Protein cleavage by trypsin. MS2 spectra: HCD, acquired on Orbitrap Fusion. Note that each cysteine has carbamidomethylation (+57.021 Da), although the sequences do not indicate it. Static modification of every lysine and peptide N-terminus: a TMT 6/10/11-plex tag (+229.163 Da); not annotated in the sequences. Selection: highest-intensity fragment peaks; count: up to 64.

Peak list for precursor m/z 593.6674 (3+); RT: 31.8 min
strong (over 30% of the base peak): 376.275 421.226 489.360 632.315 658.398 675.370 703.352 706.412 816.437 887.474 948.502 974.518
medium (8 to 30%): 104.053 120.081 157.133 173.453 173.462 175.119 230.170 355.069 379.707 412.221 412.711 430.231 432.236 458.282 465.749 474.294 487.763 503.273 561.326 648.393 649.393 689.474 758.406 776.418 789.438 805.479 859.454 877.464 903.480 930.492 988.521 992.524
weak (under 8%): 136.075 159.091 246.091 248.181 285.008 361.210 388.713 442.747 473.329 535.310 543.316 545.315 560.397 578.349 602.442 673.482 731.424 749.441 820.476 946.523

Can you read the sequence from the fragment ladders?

Neutral precursor mass: 1777.980 Da, from m/z 593.6674 at charge 3+.

The y series is read from the C-terminus and starts from water plus a proton (19.018):
y1 376.275: +357.257 = K(+229.16)
y2 489.360: +113.085 = L/I
y3 649.393: +160.033 = C(+57.02)
y4 706.412: +57.019 = G
y5 805.479: +99.067 = V
Going from the last y ion to the whole peptide (MH+): 973.51 = a gap of unknown composition

b series, N-terminal residue first, counted from a proton (1.007):
b2 458.282: +457.275 = tentatively D + L/I, or E + V, or M + P, after taking off the terminal +229.16, order unknown
b3 545.315: +87.033 = S
b4 658.398: +113.083 = L/I
b5 789.438: +131.040 = M
b6 903.480: +114.042 = N
b7 974.518: +71.038 = A

These singly charged ions give only part of the sequence: [457.275]SLMNAVGCLK. Each L may be isoleucine.

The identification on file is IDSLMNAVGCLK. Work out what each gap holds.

Gap 457.275 -> [TMT6plex]-ID (457.274)
Whole peptide: calculated 1777.984 Da, measured 1777.980.

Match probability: 0.99
Peak annotations: 376.28 [y1]; 489.36 [y2]; 649.39 [y3]; 706.41 [y4]; 805.48 [y5]; 458.28 [b2]; 545.32 [b3]; 658.40 [b4]; 789.44 [b5]; 903.48 [b6]; 974.52 [b7]; 946.52 [a7]; 104.05 [M immonium]; 230.17 [intact tag]